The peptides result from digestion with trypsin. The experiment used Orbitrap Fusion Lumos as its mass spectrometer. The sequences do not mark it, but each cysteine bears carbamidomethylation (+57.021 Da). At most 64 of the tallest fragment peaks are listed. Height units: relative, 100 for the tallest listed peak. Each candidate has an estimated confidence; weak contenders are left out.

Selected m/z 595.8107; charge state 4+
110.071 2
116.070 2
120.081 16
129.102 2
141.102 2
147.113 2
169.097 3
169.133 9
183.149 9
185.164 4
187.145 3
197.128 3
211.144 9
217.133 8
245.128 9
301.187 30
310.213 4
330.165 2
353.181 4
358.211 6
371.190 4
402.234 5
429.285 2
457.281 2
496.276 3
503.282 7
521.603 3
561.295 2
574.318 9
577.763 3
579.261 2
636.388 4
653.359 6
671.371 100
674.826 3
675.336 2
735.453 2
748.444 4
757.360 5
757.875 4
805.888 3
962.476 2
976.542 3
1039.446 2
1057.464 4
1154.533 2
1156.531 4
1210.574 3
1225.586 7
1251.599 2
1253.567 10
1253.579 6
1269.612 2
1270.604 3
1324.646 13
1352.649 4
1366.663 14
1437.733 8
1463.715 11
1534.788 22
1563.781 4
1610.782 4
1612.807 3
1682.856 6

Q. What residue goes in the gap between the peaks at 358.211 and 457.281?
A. Difference 99.070, in line with valine (V) (residue mass 99.068).

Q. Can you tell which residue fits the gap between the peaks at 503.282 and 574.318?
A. The gap equals 71.036 and corresponds to alanine (A), which has a residue mass of 71.037.

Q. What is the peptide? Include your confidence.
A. FPLVADLFHDDKDPVPATTPGK (almost certain)

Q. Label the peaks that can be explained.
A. y1+ 147.11, y3+ 301.19, y4+ 402.23, y5+ 503.28, y6+ 574.32, y7+ 671.37, y18++ 962.48, b2+ 245.13, b3+ 358.21, b4+ 457.28, b11+ 1270.60, b13++ 757.36, b14+ 1610.78, b14++ 805.89, y1-H2O+ 129.10, y7-H2O+ 653.36, a2+ 217.13, a4+ 429.29, internal PA-CO 141.10, internal PA 169.10, internal PV-CO 169.13, internal PL-CO 183.15, internal PV 197.13, internal PL 211.14, internal PLV 310.21, internal PATT 371.19, internal PLVAD 496.28, immonium H 110.07, immonium F 120.08

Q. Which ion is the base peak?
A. m/z 671.371 represents y7+, namely the last 7 residues (PATTPGK), charge 1+.

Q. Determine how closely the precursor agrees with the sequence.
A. With a calculated m/z of 595.8100, the error comes to +1.1 ppm.

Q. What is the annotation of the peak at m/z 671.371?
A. mz=671.371; ion=y7+; description=the last 7 residues (PATTPGK), charge 1+

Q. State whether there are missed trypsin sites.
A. Missed cleavage count: 1; located after K12.